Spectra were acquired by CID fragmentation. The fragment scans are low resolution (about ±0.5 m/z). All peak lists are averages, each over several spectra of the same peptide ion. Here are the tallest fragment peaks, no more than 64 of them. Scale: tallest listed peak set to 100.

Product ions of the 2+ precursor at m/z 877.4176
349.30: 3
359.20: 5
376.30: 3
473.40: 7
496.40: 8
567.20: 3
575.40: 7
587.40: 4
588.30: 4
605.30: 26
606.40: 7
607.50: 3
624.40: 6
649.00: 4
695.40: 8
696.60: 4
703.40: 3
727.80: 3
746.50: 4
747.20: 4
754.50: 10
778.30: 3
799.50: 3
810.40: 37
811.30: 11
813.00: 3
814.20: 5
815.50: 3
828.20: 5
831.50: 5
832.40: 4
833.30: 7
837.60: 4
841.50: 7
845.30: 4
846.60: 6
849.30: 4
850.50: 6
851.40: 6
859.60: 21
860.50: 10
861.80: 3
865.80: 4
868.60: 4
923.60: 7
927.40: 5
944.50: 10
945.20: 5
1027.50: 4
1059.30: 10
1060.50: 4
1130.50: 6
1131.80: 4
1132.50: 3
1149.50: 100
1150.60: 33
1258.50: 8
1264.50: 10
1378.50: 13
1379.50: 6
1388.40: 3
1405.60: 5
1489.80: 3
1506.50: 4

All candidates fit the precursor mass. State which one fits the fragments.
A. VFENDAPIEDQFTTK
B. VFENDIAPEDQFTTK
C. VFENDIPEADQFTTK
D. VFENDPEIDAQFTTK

Select D (VFENDPEIDAQFTTK). How many b and y ions match? 16 for A, 16 for B, 18 for C and 21 for D.

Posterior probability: 99%
Peak assignments:
  349.30 y3
  376.30 b3
  473.40 b4-17
  496.40 y4
  575.40 y10^2
  587.40 b5-18
  605.30 b5
  624.40 y5
  695.40 y6
  696.60 y6 isotope
  754.50 y13^2
  810.40 y7
  811.30 y7 isotope
  814.20 b7-17
  831.50 b7
  868.60 precursor-18^2
  923.60 y8
  927.40 b8-17
  944.50 b8
  1059.30 b9
  1060.50 b9 isotope
  1130.50 b10
  1132.50 y10-17
  1149.50 y10
  1150.60 y10 isotope
  1258.50 b11
  1264.50 y11
  1378.50 y12
  1379.50 y12 isotope
  1405.60 b12